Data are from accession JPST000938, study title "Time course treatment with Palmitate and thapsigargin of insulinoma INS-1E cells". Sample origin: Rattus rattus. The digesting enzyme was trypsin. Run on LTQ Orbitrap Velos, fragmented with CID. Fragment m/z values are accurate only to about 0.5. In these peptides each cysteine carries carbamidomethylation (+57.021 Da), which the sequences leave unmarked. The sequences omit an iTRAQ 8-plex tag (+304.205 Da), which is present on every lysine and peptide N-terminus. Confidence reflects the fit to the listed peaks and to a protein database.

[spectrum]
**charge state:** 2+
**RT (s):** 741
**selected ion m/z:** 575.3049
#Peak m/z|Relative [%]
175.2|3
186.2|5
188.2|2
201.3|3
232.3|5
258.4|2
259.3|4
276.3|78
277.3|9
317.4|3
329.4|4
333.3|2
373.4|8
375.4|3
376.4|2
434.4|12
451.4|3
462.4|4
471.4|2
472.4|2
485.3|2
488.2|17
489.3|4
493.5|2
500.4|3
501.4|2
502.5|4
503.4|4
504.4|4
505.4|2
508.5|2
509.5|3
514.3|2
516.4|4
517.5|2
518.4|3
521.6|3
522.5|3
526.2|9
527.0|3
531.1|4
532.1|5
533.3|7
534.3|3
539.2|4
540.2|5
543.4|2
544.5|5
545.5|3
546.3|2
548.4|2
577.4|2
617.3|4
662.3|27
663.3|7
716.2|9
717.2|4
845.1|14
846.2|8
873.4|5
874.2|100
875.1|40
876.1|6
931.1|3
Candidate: EVEPDTR
Certainty: 98%
Alternative assignments: -
Mods: only the fixed ones | Monoisotopic mass: 1148.5980 Da | Precursor mass error: -2.4 ppm | Share of listed intensity explained: 62% | Cleavages seen: 5 of 6 | Residues the ladder does not order: P4-D5
Fragment assignments: 175.2 -> y1; 276.3 -> y2; 434.4 -> b1; 488.2 -> y4; 489.3 -> y4 M+1; 533.3 -> b2; 534.3 -> b2 M+1; 617.3 -> y5; 662.3 -> b3; 663.3 -> b3 M+1; 716.2 -> y6; 717.2 -> y6 M+1; 874.2 -> b5; 875.1 -> b5 M+1